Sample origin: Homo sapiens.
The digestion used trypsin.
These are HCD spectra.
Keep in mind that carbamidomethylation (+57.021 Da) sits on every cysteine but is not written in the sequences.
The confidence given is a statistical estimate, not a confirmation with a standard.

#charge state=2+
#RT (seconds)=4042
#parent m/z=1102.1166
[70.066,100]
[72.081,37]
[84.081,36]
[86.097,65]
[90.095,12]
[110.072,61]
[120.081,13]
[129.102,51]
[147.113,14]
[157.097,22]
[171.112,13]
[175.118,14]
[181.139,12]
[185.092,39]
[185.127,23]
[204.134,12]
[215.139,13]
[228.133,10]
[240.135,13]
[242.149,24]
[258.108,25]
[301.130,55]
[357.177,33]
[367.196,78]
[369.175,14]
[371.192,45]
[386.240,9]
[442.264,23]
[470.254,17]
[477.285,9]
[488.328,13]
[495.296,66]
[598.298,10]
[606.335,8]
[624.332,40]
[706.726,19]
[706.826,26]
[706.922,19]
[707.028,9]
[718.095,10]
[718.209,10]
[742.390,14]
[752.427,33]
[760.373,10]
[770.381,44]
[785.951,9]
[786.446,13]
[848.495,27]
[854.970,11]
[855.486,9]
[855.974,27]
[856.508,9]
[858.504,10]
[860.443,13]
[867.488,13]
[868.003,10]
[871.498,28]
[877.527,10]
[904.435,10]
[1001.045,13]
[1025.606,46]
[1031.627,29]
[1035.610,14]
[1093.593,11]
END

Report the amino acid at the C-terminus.
K = lysine.

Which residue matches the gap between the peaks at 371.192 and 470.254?
The residue mass of valine (V) is 99.068, which matches the gap of 99.062.

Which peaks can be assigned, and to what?
m/z 147.113: y1+ +K
m/z 204.134: y2+ +G
m/z 367.196: y3+ +Y
m/z 495.296: y4+ +K
m/z 624.332: y5+ +E
m/z 752.427: y6+ +K
m/z 785.951: y13++
m/z 867.488: y14++ +Y
m/z 171.112: b2+ +IG
m/z 242.149: b3+ +A
m/z 371.192: b4+ +E
m/z 470.254: b5+ +V
m/z 770.381: b7+ +YH
m/z 854.970: b15++
m/z 129.102: y1-H2O+
m/z 442.264: a5+
m/z 742.390: a7+
m/z 1093.593: parent-NH3++
m/z 228.133: NL internal
m/z 258.108: GAE internal
m/z 301.130: YH internal
m/z 357.177: GAEV internal
m/z 386.240: KEK internal
m/z 72.081: V immonium
m/z 84.081: K-NH3 immonium
m/z 86.097: L/I immonium
m/z 110.072: H immonium
m/z 786.446: y13++ isotope

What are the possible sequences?
1. IGAEVYHNLKNVIKEKYGK 99%

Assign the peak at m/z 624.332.
m/z 624.332 is y5+: the last 5 residues (EKYGK), charge 1+.

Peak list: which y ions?
y1, y2, y3, y4, y5, y6, y13 and y14.

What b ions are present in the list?
b2, b3, b4, b5, b7 and b15.